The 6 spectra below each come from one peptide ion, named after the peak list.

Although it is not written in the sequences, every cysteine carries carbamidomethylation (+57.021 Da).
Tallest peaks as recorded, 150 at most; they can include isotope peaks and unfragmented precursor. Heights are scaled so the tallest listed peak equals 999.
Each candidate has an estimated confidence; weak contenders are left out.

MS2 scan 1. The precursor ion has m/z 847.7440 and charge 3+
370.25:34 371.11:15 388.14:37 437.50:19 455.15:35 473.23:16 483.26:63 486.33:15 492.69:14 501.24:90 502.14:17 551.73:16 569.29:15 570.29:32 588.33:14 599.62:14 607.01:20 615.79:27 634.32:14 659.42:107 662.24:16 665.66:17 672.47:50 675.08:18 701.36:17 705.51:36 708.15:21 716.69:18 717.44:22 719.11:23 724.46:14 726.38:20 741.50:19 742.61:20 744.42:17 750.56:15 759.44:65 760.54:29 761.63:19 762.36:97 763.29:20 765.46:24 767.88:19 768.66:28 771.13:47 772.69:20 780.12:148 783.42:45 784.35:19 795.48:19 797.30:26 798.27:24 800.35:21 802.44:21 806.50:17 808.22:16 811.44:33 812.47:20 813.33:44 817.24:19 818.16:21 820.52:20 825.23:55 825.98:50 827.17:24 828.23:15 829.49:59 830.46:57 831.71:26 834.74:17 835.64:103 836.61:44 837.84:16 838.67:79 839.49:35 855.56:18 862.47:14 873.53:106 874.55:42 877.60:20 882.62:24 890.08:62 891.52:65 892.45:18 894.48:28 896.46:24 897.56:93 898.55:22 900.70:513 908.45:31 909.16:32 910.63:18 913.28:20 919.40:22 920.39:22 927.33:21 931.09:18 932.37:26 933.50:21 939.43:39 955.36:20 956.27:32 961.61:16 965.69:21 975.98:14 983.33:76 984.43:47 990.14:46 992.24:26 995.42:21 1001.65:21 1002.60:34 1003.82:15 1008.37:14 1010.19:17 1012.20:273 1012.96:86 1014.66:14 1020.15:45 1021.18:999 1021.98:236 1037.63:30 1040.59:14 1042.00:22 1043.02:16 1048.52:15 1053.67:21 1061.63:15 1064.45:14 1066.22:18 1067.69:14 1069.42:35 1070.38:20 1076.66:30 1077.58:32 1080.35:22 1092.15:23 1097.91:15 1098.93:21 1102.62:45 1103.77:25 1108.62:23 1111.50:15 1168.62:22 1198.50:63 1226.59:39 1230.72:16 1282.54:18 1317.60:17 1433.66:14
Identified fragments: 759.44 y7 | 873.53 y8 +N | 1102.62 y10 +TQ | 615.79 y11 2+ +Q | 672.47 y12 2+ +L | 780.12 y14 2+ +SQ | 908.45 y16 2+ +EQ | 1021.18 y18 2+ +PQ | 1077.58 y19 2+ +I | 388.14 b3 +EEE | 501.24 b4 +I | 1198.50 b10 | 1012.20 y18-H2O 2+ | 483.26 b4-H2O | 502.14 b4 isotope | 760.54 y7 isotope | 874.55 y8 isotope | 1103.77 y10 isotope
Best hit: EEEIPQEQSQLQTQNPVDTSLK
Reliability: 0.90
Not ruled out: n/a
Calculated mass: 2540.2242 Da
Precursor mass error: -5.5 ppm
From protein: Mitochondria-eating protein C-terminal domain-containing protein (CGI_10002917, K1QK25)

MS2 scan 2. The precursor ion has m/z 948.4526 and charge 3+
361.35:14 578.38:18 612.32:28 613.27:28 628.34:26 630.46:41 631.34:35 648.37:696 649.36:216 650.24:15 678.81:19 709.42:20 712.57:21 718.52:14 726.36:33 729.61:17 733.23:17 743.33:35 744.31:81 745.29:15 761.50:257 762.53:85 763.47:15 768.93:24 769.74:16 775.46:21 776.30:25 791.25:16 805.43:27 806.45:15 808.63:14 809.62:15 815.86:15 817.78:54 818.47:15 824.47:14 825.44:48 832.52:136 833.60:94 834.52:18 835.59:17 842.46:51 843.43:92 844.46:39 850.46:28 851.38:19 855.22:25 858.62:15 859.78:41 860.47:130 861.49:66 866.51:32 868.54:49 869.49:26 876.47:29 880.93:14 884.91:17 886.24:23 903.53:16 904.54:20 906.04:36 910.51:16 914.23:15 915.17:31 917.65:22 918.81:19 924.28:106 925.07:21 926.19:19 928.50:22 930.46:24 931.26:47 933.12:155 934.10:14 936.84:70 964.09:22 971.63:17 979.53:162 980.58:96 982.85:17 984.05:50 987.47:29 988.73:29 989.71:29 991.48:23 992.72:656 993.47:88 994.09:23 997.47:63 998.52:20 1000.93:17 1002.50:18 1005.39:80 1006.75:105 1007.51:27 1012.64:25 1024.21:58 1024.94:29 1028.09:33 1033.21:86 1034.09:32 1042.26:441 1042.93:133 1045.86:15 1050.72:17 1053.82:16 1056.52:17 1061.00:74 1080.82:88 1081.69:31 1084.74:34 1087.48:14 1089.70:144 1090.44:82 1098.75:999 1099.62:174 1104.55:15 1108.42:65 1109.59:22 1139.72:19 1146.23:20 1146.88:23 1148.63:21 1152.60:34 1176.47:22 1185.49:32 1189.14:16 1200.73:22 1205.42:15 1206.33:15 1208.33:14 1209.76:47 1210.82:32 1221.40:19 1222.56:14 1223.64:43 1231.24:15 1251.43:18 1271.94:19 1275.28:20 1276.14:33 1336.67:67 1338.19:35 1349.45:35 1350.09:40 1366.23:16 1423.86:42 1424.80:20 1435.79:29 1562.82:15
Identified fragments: 648.37 y5 | 761.50 y6 +L | 832.52 y7 +A | 979.53 y8 +F | 1209.76 y10 +TE | 992.72 y17 2+ | 860.47 b8 | 1200.73 b11 +PKD | 868.54 b16 2+ | 933.12 b17 2+ +E | 1006.75 b18 2+ +F | 842.46 b8-H2O | 843.43 b8-NH3 | 744.31 b14 2+ or b7-NH3 | 924.28 b17-H2O 2+ or b17-NH3 2+ | 1033.21 b19-H2O 2+ or y18-H2O 2+ | 1042.26 y18 2+ or b19 2+ | 1089.70 b20-H2O 2+ or y19-H2O 2+ | 1098.75 y19 2+ or b20 2+ | 649.36 y5 isotope | 762.53 y6 isotope | 833.60 y7 isotope | 844.46 b8-NH3 isotope | 861.49 b8 isotope | 980.58 y8 isotope | 1210.82 y10 isotope
Best hit: SSEMNVLVPKDDGDFTEFALPEQFK
Reliability: 0.99
Not ruled out: n/a
Calculated mass: 2842.3371 Da
Precursor mass error: -0.4 ppm

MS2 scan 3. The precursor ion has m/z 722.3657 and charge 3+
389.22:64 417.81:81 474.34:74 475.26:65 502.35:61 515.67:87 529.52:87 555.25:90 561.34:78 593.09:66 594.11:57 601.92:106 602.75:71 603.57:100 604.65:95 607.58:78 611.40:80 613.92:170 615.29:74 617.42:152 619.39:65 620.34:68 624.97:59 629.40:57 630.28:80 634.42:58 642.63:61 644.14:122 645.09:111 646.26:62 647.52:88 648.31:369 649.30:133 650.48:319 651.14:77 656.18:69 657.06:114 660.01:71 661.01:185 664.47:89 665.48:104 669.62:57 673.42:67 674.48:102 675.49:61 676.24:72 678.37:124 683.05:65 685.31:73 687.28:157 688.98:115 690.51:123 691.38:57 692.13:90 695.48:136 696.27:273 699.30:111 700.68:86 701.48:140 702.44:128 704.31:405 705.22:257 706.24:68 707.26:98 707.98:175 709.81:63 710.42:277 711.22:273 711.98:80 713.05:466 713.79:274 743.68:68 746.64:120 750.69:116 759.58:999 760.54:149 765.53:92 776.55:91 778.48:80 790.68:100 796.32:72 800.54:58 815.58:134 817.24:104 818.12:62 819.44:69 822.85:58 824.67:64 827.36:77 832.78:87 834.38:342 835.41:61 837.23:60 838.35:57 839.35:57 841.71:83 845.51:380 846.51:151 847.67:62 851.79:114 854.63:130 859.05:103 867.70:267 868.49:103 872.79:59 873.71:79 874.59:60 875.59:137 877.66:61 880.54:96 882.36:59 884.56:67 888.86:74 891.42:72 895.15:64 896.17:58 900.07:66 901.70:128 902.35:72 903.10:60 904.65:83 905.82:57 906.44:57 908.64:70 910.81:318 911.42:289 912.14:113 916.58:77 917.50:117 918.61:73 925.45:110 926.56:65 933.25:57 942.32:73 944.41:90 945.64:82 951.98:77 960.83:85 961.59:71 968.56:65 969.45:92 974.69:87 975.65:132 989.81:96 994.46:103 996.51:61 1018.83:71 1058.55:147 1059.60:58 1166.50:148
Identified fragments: 617.42 y5 | 845.51 y7 +VE | 944.41 y8 +V | 1058.55 y9 +N | 603.57 y10 2+ +F | 759.58 y13 2+ +PNT | 817.24 y14 2+ +D | 867.70 y15 2+ +T | 910.81 y16 2+ +S | 650.48 y17 3+ +K | 648.31 b6 | 611.40 b11 2+ | 661.01 b12 2+ +V | 710.42 b13 2+ +V | 917.50 b16 2+ +EWV | 630.28 b6-H2O | 649.30 b6 isotope | 846.51 y7 isotope | 1059.60 y9 isotope
Best hit: TDKSTDPNTFNVVEWVGKK
Reliability: 0.99
Not ruled out: n/a
Calculated mass: 2164.0800 Da
Precursor mass error: -2.2 ppm

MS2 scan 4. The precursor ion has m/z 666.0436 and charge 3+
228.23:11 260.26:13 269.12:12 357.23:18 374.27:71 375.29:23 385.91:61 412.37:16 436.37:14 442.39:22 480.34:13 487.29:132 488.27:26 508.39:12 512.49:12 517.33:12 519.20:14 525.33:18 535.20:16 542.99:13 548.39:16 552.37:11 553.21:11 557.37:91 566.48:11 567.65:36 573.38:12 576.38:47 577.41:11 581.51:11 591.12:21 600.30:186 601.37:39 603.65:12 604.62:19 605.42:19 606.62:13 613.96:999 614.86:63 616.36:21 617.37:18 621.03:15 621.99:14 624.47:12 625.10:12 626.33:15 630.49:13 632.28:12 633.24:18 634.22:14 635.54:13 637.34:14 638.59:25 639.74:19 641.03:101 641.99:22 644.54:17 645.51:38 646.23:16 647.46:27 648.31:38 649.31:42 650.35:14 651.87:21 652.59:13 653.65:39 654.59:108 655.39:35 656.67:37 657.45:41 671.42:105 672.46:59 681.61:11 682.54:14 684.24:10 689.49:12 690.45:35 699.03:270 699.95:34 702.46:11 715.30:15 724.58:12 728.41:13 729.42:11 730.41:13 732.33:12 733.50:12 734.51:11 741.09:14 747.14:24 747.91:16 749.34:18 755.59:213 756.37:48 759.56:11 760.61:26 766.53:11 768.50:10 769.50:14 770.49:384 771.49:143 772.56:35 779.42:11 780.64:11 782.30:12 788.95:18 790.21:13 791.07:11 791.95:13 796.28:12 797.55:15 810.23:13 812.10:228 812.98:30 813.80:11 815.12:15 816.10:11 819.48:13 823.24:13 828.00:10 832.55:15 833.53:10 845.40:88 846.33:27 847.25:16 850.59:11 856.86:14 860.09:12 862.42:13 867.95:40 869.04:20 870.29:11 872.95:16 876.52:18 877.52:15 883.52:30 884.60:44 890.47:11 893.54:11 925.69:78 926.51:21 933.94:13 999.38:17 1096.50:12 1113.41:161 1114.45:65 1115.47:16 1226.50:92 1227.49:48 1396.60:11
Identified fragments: 374.27 y3 +NIK | 600.30 y5 +LL | 671.42 y6 +A | 770.49 y7 +V | 385.91 y7 2+ | 883.52 y8 +I | 442.39 y8 2+ | 576.38 y11 2+ +PGN | 616.36 b5 | 845.40 b7 +ND | 1113.41 b10 +PGN | 557.37 b10 2+ | 1226.50 b11 +I | 613.96 b11 2+ | 699.03 b13 2+ +VA | 812.10 b15 2+ +LL | 925.69 b17 2+ +NI | 884.60 y16-H2O 2+ | 654.59 b12-H2O 2+ | 487.29 y4 or b4 | 755.59 y14 2+ or b14 2+ | 375.29 y3 isotope | 601.37 y5 isotope | 672.46 y6 isotope | 771.49 y7 isotope | 846.33 b7 isotope | 1114.45 b10 isotope | 1227.49 b11 isotope
Best hit: IPIYENDPGNIVALLNIK
Reliability: 0.99
Not ruled out: n/a
Calculated mass: 1995.1041 Da
Precursor mass error: +2.4 ppm

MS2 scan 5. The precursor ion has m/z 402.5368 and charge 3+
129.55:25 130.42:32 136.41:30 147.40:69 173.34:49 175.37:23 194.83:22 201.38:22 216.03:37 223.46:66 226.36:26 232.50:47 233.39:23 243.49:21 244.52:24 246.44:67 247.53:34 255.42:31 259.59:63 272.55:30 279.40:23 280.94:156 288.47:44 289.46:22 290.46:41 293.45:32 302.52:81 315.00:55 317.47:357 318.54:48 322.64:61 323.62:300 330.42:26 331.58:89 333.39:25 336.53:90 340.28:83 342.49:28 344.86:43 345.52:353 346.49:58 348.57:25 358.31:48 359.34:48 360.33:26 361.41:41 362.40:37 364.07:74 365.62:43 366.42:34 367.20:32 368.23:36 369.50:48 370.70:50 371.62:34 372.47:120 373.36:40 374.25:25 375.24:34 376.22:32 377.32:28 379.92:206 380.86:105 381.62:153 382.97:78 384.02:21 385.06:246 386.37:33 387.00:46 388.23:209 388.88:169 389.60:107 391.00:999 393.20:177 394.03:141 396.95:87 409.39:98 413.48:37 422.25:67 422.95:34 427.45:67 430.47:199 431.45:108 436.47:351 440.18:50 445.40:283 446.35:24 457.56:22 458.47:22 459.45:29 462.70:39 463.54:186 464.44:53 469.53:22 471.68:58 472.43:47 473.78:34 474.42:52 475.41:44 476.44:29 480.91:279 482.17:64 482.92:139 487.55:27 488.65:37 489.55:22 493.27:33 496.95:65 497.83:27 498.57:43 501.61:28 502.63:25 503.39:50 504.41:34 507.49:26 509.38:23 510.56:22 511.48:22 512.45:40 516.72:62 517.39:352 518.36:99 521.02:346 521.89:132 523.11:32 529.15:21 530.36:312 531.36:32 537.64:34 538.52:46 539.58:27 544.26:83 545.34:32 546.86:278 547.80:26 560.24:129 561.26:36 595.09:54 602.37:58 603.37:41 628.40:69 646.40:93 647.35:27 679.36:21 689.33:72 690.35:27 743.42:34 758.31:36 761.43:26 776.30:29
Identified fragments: 317.47 y3 +AVK | 430.47 y4 +I | 517.39 y5 +S | 646.40 y6 +E | 323.62 y6 2+ | 381.62 y7 2+ +D | 388.23 b3 +RCA | 560.24 b5 +GD | 280.94 b5 2+ | 345.52 b6 2+ +E | 388.88 b7 2+ +S | 480.91 b9 2+ +IA | 530.36 b10 2+ +V | 336.53 b6-H2O 2+ | 379.92 b7-H2O 2+ | 436.47 b8-H2O 2+ or y9-H2O 2+ | 396.95 precursor-H2O 3+ | 518.36 y5 isotope | 561.26 b5 isotope | 647.35 y6 isotope
Best hit: RCAGDESIAVK
Reliability: 0.99
Not ruled out: n/a
Calculated mass: 1204.5870 Da
Precursor mass error: +1.3 ppm

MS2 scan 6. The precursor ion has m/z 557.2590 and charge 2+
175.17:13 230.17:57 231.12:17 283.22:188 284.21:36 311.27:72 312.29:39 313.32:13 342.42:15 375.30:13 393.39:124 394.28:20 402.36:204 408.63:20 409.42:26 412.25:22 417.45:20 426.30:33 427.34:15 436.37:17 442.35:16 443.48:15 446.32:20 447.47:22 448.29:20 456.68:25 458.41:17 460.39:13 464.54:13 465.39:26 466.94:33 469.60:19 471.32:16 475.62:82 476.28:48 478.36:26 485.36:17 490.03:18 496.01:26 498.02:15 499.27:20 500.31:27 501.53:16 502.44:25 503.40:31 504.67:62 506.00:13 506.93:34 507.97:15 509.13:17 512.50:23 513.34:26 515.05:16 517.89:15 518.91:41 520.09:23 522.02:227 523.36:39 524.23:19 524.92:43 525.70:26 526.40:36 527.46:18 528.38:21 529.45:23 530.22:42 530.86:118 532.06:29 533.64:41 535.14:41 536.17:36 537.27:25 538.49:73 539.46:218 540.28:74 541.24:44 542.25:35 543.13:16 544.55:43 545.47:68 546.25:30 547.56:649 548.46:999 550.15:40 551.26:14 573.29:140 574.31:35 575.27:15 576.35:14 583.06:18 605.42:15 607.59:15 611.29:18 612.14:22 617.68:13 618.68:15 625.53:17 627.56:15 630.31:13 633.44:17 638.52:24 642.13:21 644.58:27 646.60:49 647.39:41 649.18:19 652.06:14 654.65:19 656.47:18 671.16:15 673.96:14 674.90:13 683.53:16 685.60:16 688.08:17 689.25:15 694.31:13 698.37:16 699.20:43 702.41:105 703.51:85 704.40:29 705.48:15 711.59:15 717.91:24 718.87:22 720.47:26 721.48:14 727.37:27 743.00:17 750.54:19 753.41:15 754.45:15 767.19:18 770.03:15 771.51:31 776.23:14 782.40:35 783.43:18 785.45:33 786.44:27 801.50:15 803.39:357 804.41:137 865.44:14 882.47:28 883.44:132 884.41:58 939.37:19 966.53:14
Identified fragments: 426.30 y3 +NHR | 573.29 y4 +F | 702.41 y5 +E | 803.39 y6 +T | 402.36 y6 2+ | 475.62 y7 2+ +F | 412.25 b3 +YFT | 541.24 b4 +E | 393.39 y6-H2O 2+ | 283.22 a2 | 548.46 precursor-H2O 2+ | 574.31 y4 isotope | 804.41 y6 isotope
Best hit: YFTEFNHR
Reliability: 0.99
Not ruled out: n/a
Calculated mass: 1112.5039 Da
Precursor mass error: -0.4 ppm

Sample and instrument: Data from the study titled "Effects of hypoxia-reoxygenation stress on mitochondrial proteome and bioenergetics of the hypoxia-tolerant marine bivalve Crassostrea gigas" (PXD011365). The sample is from Magallana gigas. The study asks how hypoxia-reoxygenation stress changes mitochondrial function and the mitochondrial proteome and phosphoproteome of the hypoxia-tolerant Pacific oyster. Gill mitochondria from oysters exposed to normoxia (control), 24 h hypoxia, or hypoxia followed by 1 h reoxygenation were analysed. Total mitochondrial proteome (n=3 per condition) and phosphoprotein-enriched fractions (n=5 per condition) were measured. Proteolysis: trypsin. Fragment masses are of low resolution, good to about 0.5 m/z.